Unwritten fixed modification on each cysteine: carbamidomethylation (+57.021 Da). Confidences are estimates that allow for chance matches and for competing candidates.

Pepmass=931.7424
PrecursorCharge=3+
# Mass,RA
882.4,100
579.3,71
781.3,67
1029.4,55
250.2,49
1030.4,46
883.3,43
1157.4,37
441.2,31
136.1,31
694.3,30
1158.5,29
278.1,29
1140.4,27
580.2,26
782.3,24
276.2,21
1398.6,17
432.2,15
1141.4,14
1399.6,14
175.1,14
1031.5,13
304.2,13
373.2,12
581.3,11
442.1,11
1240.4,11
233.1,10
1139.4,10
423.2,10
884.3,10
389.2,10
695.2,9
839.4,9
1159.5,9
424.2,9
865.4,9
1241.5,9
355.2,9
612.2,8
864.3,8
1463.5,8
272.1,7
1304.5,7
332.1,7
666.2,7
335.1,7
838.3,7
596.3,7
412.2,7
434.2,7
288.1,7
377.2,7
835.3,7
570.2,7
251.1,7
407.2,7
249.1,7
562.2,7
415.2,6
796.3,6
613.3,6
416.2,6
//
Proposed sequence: NYYNGVTGVDTFGTM[Oxidation]QFTSDFQER
P(correct): 99%
Close rivals: -
Elemental formula: C122H173N31O43S | Calculated monoisotopic mass: 2792.2024 Da | Matched intensity: 75% | Bond coverage: 14 of 23 | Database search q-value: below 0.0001 | From protein: Nitrogenase protein alpha chain (nifD, O84929) | Residues: 96-119 | Taxon: Trichodesmium erythraeum | Neutral mass: 2792.205 Da | Residues whose order the peaks leave open: N1-Y2, N4-G5, V6-F12, G13-T14
Peak assignments: 136.1 -> imm(Y); 175.1 -> y1; 250.2 -> a2; 278.1 -> b2; 304.2 -> y2; 415.2 -> y3-NH3; 423.2 -> b3-H2O; 432.2 -> y3; 441.2 -> b3; 442.1 -> b3 iso1; 562.2 -> y4-NH3; 579.3 -> y4; 580.2 -> y4 iso1; 612.2 -> b5; 666.2 -> b12^2+; 694.3 -> y5; 695.2 -> y5 iso1; 781.3 -> y6; 782.3 -> y6 iso1; 796.3 -> y13-H2O^2+; 864.3 -> y7-H2O; 865.4 -> y7-NH3; 882.4 -> y7; 883.3 -> y7 iso1; 1029.4 -> y8; 1030.4 -> y8 iso1; 1139.4 -> y9-H2O; 1140.4 -> y9-NH3; 1141.4 -> y9-NH3 iso1; 1157.4 -> y9; 1158.5 -> y9 iso1; 1304.5 -> y10

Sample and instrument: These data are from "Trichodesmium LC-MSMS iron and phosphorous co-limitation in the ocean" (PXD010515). Sample species: Trichodesmium erythraeum IMS101. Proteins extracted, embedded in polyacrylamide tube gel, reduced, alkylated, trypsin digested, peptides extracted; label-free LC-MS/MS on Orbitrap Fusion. Sample details: strain: IMS101. Peptides were produced with trypsin as the protease. MS instrument: Orbitrap Fusion. Fragment tolerance: 0.5 m/z.